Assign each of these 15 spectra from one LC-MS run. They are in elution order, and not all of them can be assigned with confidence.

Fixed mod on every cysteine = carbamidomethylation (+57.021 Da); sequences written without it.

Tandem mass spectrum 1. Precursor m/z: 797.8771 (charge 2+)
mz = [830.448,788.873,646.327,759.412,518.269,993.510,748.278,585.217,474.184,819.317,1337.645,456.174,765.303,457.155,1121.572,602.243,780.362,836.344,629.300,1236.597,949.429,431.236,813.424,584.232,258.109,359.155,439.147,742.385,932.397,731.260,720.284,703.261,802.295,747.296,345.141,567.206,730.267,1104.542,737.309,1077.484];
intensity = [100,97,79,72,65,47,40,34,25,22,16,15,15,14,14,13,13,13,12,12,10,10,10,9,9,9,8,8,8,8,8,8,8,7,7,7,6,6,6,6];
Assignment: not identified

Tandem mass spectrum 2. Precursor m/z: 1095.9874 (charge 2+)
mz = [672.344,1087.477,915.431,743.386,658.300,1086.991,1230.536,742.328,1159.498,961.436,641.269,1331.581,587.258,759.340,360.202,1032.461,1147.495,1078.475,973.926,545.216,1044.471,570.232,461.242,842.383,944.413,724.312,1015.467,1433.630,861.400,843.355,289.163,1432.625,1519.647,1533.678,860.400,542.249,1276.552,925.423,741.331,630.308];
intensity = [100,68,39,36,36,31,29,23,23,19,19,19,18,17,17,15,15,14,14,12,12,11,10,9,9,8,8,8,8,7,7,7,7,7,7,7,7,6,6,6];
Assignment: unassigned

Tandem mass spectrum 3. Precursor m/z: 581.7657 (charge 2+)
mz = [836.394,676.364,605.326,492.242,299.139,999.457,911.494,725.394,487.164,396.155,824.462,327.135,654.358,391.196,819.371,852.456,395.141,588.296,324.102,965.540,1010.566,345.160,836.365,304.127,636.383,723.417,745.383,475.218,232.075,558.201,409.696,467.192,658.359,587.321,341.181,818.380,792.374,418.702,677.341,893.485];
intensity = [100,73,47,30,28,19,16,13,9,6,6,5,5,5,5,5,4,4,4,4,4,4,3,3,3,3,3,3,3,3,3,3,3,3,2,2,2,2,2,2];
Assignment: no reliable match

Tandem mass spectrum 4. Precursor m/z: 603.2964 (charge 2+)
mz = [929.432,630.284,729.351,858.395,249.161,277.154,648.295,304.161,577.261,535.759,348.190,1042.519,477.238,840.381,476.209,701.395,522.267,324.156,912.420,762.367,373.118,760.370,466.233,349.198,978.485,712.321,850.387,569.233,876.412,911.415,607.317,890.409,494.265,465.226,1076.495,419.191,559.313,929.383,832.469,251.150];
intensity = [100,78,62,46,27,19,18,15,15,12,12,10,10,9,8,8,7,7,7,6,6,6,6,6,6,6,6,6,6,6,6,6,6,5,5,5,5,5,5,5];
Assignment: no confident match

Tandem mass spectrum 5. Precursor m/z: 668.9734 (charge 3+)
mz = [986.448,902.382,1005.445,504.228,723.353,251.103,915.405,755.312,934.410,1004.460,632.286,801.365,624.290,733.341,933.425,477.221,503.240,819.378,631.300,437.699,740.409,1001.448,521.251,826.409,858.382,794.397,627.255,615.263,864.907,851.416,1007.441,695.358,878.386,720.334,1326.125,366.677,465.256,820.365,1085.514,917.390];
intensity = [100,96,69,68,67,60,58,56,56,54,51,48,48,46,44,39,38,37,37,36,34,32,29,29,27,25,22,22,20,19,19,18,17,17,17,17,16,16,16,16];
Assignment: DYPNHQFVAGGST[-18.0106]QNTMR [tentative, 45%] or DYPNHQFVAGGSTQNT[-18.0106]MR [doubtful, 25%] or DYPNHQFVAGGS[-18.0106]TQNTMR [doubtful, 20%]
Fragment ions, assuming the first: a2 = 251.103 | y6^2 = 366.677 | internal-PNHQ = 477.221 | y4-H2O = 503.240 | y4-NH3 = 504.228 | y4 = 521.251 | internal-PNHQF = 624.290 | b5 = 627.255 | y5-H2O = 631.300 | y5-NH3 = 632.286 | b6 = 755.312 | y7-H2O = 801.365 | y7 = 819.378 | y8-H2O = 858.382 | b7 = 902.382 | y9-H2O = 915.405 | y9 = 933.425 | y10-H2O = 986.448 | b8 = 1001.448 | y10 = 1004.460 | y11-H2O = 1085.514

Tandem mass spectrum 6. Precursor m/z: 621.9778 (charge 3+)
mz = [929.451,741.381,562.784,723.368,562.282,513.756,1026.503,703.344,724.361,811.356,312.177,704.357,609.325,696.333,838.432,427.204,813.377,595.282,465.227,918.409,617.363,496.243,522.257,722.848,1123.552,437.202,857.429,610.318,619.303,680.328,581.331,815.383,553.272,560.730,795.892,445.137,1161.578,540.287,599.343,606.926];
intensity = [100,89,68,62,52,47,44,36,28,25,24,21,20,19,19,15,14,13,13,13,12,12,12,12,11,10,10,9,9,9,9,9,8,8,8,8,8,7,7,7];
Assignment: ST[-18.0106]LTELNPPPEYIDHR [doubtful, 30%] or STLT[-18.0106]ELNPPPEYIDHR [doubtful, 25%] or S[-18.0106]TLTELNPPPEYIDHR [doubtful, 20%] or STLTE[-18.0106]LNPPPEYIDHR [doubtful, 15%]
Fragment ions, assuming the first: y2 = 312.177 | y3 = 427.204 | y7^2 = 465.227 | b5-H2O = 496.243 | y8^2 = 513.756 | y4 = 540.287 | y9-H2O^2 = 553.272 | y9^2 = 562.282 | y9^2 iso1 = 562.784 | b6-H2O = 609.325 | y10^2 = 619.303 | y5 = 703.344 | b7-H2O = 723.368 | b7-NH3 = 724.361 | b7 = 741.381 | y6-NH3 = 815.383 | b8 = 838.432 | y7 = 929.451 | y8 = 1026.503 | y9 = 1123.552 | b11 = 1161.578

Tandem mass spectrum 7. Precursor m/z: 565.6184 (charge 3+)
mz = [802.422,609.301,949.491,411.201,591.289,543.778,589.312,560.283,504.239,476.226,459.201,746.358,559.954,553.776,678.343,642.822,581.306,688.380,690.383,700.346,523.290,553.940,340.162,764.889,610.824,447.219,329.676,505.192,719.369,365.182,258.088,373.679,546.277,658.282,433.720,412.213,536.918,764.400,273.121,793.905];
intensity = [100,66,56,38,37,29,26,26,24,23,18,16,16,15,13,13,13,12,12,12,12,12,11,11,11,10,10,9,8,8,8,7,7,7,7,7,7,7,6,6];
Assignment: QGT[-18.0106]AAPTHFNVIWDR [leaning, 80%]
Fragment ions: y2-NH3 = 273.121 | b4 = 340.162 | b8^2 = 373.679 | b5 = 411.201 | b9^2 = 447.219 | y3-NH3 = 459.201 | y3 = 476.226 | b10^2 = 504.239 | y8^2 = 543.778 | b11^2 = 553.776 | a7 = 581.306 | y4 = 589.312 | b7-H2O = 591.289 | b7 = 609.301 | y10^2 = 642.822 | y11^2 = 678.343 | y5 = 688.380 | b8 = 746.358 | y6 = 802.422 | y7 = 949.491

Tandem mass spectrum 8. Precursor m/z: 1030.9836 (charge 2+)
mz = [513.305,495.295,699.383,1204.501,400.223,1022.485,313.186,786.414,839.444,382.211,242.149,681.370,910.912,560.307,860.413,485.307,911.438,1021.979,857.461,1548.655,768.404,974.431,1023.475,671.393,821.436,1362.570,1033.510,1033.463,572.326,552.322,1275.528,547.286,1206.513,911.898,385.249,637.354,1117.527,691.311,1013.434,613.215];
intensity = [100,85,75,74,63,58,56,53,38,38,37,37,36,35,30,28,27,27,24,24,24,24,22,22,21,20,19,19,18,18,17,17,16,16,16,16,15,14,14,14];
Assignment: IQASIWSAGDGDGNENADIK [leaning, 75%]
Fragment ions: b2 = 242.149 | b3 = 313.186 | b4-H2O = 382.211 | b4 = 400.223 | a5 = 485.307 | b5-H2O = 495.295 | b5 = 513.305 | y5 = 560.307 | b6-H2O = 681.370 | b6 = 699.383 | b7-H2O = 768.404 | b7 = 786.414 | b8-H2O = 839.444 | b8 = 857.461 | y8 = 860.413 | y19^2 = 974.431 | p-H2O^2 = 1021.979 | p-NH3^2 = 1022.485 | y12 = 1204.501 | y13 = 1275.528 | y14 = 1362.570 | y15 = 1548.655

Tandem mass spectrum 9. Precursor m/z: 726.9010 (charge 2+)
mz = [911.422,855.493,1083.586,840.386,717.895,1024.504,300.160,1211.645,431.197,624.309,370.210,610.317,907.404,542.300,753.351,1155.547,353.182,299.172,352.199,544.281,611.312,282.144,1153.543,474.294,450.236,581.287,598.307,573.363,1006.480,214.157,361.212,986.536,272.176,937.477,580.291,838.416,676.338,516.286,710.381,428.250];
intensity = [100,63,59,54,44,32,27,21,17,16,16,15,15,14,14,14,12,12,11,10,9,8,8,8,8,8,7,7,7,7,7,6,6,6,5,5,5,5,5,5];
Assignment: QLQPPSSATTR[+14.0157]PR [doubtful, 35%]
Fragment ions: a2 = 214.157 | y2 = 272.176 | internal-PPS = 282.144 | b3-H2O = 352.199 | b3-NH3 = 353.182 | b3 = 370.210 | b4-NH3 = 450.236 | y10^2 = 542.300 | p-H2O^2 = 717.895 | y9 = 986.536 | y10 = 1083.586 | y11 = 1211.645

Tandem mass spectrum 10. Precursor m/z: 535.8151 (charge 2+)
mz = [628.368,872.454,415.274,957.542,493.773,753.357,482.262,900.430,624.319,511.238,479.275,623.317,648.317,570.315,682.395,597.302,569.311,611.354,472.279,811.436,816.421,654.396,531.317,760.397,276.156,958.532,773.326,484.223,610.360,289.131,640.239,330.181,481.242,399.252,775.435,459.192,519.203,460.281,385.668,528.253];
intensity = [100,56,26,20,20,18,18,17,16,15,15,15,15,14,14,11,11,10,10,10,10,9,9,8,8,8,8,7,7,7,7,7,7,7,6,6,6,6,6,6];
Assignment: LLS[-18.0106]FPAAIEK [fairly confident, 90%]
Theoretical neutral mass: 1069.6172 Da | Share of listed intensity explained: 40% | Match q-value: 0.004
Fragment ions: y2 = 276.156 | internal-LS[-18.0106]F = 330.181 | y4 = 460.281 | y9^2 = 479.275 | internal-PAAIE = 482.262 | y5 = 531.317 | y6-H2O = 610.360 | b6 = 611.354 | y6 = 628.368 | a7 = 654.396 | b7 = 682.395 | y7 = 775.435 | y9 = 957.542

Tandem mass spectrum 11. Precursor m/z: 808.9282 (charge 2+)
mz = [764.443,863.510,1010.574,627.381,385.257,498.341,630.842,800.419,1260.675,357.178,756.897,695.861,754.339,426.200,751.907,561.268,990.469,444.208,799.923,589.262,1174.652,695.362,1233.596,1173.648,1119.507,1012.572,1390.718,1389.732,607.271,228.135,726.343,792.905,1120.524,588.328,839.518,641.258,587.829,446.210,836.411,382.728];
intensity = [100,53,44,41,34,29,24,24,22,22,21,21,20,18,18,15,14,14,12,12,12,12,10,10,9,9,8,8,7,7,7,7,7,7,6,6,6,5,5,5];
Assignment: no peptide assigned

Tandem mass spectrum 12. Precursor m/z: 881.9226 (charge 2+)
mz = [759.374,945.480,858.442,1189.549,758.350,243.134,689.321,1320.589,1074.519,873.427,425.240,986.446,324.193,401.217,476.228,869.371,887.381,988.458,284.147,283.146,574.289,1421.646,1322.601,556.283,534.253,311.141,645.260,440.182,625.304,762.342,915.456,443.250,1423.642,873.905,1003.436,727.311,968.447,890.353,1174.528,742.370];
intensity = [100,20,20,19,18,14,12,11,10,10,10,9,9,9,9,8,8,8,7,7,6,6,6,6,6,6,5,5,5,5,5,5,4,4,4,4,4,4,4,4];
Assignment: unidentified

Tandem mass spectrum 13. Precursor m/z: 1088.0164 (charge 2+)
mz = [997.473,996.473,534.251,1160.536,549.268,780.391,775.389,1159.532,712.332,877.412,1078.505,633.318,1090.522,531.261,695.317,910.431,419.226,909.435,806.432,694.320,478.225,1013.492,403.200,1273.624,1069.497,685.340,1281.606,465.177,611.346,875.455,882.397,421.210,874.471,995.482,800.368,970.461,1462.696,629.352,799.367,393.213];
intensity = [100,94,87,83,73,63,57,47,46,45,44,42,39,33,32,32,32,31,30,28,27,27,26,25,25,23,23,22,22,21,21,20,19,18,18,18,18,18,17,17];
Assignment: YASVQYSTLYSEFVDSEGK isolated at M+2 [fairly confident, 85%]
Theoretical neutral mass: 2171.9899 Da | Share of listed intensity explained: 48% | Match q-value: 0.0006
Fragment ions: a4 = 393.213 | b4-H2O = 403.200 | b4 = 421.210 | b5-H2O = 531.261 | b5 = 549.268 | b6-H2O = 694.320 | b6-H2O iso1 = 695.317 | b6 = 712.332 | b7 = 799.367 | b7 iso1 = 800.368 | b8-H2O = 882.397 | b9-H2O = 995.482 | b9-NH3 = 996.473 | b9-NH3 iso1 = 997.473 | b9 = 1013.492 | b10-NH3 = 1159.532 | b10-NH3 iso1 = 1160.536

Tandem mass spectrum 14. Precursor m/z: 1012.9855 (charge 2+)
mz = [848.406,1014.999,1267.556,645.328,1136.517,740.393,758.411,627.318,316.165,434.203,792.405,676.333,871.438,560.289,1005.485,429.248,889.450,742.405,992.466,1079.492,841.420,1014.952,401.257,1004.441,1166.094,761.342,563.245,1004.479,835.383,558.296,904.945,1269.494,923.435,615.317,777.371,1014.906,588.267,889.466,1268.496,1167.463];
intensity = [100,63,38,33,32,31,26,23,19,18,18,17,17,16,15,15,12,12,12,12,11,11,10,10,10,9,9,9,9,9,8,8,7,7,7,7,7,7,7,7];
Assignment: ESIPFAIMGSNTTLESN[+0.9840]GR [fairly confident, 90%]
Theoretical neutral mass: 2023.9521 Da | Share of listed intensity explained: 65%
Fragment ions: internal-PFA = 316.165 | internal-IPFA = 429.248 | y4 = 434.203 | internal-PFAIM = 560.289 | y5 = 563.245 | b6-H2O = 627.318 | b6 = 645.328 | y6 = 676.333 | b7-H2O = 740.393 | b7 = 758.411 | y7 = 777.371 | y16^2 = 848.406 | b8-H2O = 871.438 | b8 = 889.450 | y17^2 = 904.945 | y9 = 992.466 | p-NH3^2 = 1004.479 | y10 = 1079.492 | y11 = 1136.517 | y12 = 1267.556

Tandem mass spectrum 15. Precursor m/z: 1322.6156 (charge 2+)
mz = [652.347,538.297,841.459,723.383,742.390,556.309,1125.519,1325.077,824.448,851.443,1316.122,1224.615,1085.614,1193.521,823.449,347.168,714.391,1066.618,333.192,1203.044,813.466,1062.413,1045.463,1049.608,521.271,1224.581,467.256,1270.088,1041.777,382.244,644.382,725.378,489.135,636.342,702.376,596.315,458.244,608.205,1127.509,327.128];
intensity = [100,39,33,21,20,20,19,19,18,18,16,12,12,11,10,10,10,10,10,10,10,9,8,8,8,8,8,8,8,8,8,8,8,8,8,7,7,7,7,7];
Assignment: LQAGSVWVNDYDAVCNQAPFGGFK isolated at M+1 [tentative, 50%] or LQAGSVWVN[+0.9840]DYDAVCNQAPFGGFK [doubtful, 35%]
Fragment ions, assuming the first: y3-H2O = 333.192 | b6-H2O = 538.297 | b6 = 556.309 | y6 = 652.347 | a7 = 714.391 | y7 = 723.383 | b7 = 742.390 | a8 = 813.466 | b8-H2O = 823.449 | b8-H2O iso1 = 824.448 | b8 = 841.459 | y8 = 851.443 | y10 = 1125.519 | y11 = 1224.581

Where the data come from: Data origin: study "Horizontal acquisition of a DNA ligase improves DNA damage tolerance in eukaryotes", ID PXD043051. Biological source: Adineta vaga. Sample details: material: whole animal soluble protein extract. Protease: trypsin. The instrument was timsTOF Pro.